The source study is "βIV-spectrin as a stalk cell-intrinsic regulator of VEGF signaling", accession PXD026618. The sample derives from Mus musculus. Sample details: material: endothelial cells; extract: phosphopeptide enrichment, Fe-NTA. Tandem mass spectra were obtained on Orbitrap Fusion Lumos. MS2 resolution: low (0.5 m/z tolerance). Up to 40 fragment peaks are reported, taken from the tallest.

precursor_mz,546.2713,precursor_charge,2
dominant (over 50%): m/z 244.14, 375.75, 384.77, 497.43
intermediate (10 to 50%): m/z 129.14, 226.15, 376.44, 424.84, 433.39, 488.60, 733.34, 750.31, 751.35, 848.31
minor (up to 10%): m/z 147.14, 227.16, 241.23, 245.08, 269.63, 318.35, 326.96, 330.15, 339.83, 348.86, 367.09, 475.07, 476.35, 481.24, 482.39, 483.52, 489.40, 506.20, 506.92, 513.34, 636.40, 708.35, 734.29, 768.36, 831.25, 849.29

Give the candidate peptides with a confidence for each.
RRVS(+79.97)GPDPK
Probability correct: 0.85
Alternative assignments: EPPAAKRS(+79.97)R - 0.10
Different peptides fit this precursor.

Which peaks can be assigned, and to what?
prec-H3PO4++ = 497.43, b7-H3PO4++ = 375.75, y2+ = 244.14, y2-H2O+ = 226.15, b7+ = 848.31, b6+ = 733.34, b7-H3PO4+ = 750.31, a1+ or y1-H2O+ = 129.14, y1+ = 147.14, b6++ = 367.09, b7+ isotope = 849.29, b6-H3PO4++ = 318.35, b4-H3PO4+ = 481.24, b6+ isotope = 734.29, y5+ = 513.34, b5-H3PO4++ = 269.63, b4-H3PO4++ = 241.23, b7-NH3+ = 831.25, b5+ = 636.40

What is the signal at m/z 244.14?
The signal at m/z 244.14 is annotated y2+: the last 2 residues (PK), charge 1+.

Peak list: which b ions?
b5, b6 and b7.

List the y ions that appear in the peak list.
y1, y2 and y5.